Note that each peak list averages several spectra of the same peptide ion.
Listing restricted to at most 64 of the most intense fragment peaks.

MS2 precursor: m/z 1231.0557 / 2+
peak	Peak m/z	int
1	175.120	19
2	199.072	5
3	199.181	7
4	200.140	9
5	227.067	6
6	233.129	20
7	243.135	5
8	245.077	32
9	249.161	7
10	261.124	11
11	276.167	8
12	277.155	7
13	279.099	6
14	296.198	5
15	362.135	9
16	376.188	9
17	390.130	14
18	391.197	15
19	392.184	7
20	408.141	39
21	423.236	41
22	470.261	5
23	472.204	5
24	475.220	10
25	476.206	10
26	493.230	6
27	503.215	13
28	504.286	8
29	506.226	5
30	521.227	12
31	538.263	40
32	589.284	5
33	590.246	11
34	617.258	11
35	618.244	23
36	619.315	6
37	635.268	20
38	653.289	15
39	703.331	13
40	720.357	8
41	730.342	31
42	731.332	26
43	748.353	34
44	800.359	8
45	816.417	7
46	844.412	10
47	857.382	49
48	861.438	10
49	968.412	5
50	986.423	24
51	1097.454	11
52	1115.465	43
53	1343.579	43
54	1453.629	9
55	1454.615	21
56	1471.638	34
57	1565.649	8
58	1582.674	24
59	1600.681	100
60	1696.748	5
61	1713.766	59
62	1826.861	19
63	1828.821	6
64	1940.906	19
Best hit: EDYLNLIEQLDEEGFDDFTR - almost certain, 99%
Modifications: none; Formula: C108H157N25O41; Calculated mass: 2460.0969 Da; Matched intensity: 86%; Source protein: Ribosomal protein S12 methylthiotransferase accessory factor YcaO (ycaO, P75838); Organism: Escherichia coli
Assigned peaks:
175.120 y1
276.167 y2
423.236 y3
538.263 y4
653.289 y5
800.359 y6
857.382 y7
986.423 y8
1115.465 y9
1343.579 y11
1471.638 y12
1600.681 y13
1713.766 y14
1826.861 y15
1940.906 y16
245.077 b2
408.141 b3
521.227 b4
635.268 b5
748.353 b6
861.438 b7
968.412 y8-18
1097.454 y9-18
1453.629 y12-18
1454.615 y12-17
1582.674 y13-18
1696.748 y14-17
227.067 b2-18
390.130 b3-18
503.215 b4-18
617.258 b5-18
618.244 b5-17
730.342 b6-18
731.332 b6-17
844.412 b7-17
493.230 a4
720.357 a6
243.135 IE internal
249.161 YL-28 internal
277.155 YL internal
279.099 DY internal
391.197 YLN internal
392.184 DYL internal
470.261 NLIE internal
504.286 YLNL internal
506.226 DYLN internal

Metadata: Origin (species): Escherichia coli. For these spectra the fragmentation method was HCD.